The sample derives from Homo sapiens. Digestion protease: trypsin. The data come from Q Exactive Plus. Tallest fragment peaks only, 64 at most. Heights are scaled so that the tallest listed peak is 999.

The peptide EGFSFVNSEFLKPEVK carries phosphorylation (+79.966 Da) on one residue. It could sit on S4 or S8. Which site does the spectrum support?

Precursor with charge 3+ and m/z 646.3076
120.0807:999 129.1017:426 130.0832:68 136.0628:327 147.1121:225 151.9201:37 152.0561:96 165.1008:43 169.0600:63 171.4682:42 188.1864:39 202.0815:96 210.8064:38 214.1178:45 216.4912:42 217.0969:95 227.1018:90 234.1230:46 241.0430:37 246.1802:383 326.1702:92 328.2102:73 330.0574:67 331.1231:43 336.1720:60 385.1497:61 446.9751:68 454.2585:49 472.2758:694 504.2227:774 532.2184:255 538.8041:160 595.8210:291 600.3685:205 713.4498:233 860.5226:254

S4, not S8, is consistent with y9^2+ at 538.8041 and y10^2+ at 595.8210. The site is S4, that is, EGFS(ph)FVNSEFLKPEVK.

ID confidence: 0.99
Annotated peaks:
F immonium: 120.0807
y4: 472.2758
y1-H2O: 129.1017
y2: 246.1802
y10^2+: 595.8210
y7: 860.5226
y6: 713.4498
y1: 147.1121
y5: 600.3685
y9^2+: 538.8041
NS internal: 202.0815
PEV internal: 326.1702
PE internal: 227.1018
b2-H2O: 169.0600
y4-H2O: 454.2585
VN internal: 214.1178
NSE internal: 331.1231